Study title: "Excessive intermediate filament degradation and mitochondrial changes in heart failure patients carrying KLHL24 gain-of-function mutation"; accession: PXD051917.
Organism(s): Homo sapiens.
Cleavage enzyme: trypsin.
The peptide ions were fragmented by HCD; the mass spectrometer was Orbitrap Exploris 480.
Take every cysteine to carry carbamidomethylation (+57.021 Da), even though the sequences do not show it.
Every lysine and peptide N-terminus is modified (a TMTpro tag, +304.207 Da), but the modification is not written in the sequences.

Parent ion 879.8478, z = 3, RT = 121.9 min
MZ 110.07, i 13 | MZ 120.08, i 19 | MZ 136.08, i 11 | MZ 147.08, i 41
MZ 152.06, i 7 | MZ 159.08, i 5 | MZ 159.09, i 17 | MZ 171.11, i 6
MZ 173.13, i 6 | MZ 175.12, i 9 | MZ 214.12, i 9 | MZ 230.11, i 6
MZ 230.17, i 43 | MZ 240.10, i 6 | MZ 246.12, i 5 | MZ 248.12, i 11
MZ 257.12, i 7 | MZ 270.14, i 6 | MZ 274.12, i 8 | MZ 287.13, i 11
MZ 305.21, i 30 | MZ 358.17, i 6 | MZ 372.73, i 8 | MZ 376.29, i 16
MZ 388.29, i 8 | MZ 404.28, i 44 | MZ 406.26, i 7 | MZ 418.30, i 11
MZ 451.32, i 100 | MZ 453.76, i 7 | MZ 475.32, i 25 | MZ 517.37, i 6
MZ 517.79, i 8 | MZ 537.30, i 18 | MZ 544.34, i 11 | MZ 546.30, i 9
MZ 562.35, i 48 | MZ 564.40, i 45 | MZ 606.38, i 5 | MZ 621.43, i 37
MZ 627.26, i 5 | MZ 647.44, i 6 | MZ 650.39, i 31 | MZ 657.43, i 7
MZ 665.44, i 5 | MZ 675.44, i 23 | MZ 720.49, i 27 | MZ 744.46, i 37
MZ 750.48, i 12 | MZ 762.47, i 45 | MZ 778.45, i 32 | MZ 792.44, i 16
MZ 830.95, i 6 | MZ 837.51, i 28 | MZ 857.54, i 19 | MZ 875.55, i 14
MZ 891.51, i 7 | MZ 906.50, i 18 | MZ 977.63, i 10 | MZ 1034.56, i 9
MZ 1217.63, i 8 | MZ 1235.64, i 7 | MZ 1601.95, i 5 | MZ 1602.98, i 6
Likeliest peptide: TMIQQQGGSIVNVGSIVGLK (prob. 0.99)
Calculated mass: 2636.5181 Da | Precursor mass error: +1.3 ppm | Protein: 3-oxoacyl-[acyl-carrier-protein] reductase (CBR4, Q8N4T8) | Position in protein: 121-140
Interpreted peaks: 451.32 [y1], 564.40 [y2], 621.43 [y3], 720.49 [y4], 977.63 [y7], 406.26 [b1], 537.30 [b2], 650.39 [b3], 778.45 [b4], 906.50 [b5], 1034.56 [b6], 1235.64 [b9], 1217.63 [b9-H2O], 358.17 [internal NVGS], 305.21 [whole tag]